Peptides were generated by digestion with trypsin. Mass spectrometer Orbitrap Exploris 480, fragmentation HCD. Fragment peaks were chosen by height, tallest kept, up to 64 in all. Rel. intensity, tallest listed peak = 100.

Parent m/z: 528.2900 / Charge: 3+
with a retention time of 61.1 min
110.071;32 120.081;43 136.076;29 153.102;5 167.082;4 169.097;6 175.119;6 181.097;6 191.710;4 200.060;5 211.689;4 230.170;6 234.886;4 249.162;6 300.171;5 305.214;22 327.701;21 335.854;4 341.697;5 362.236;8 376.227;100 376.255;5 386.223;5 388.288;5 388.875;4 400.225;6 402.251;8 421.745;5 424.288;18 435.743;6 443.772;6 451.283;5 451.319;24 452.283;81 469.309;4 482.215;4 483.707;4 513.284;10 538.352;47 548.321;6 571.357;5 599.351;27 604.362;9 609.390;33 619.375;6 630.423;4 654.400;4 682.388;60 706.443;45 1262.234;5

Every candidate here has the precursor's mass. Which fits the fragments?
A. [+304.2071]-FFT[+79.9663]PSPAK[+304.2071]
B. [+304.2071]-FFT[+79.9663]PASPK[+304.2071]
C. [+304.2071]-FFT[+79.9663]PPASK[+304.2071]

C

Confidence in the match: 0.99
Fragment assignments: 452.28 b1; 682.39 b3-H3PO4; 538.35 y2; 706.44 y4; 120.08 Imm-F; 609.39 y3; 599.35 b2; 451.32 y1; 305.21 intact tag; 424.29 a1; 402.25 y5(2+); 443.77 y6-H3PO4(2+); 169.10 internal PA; 571.36 a2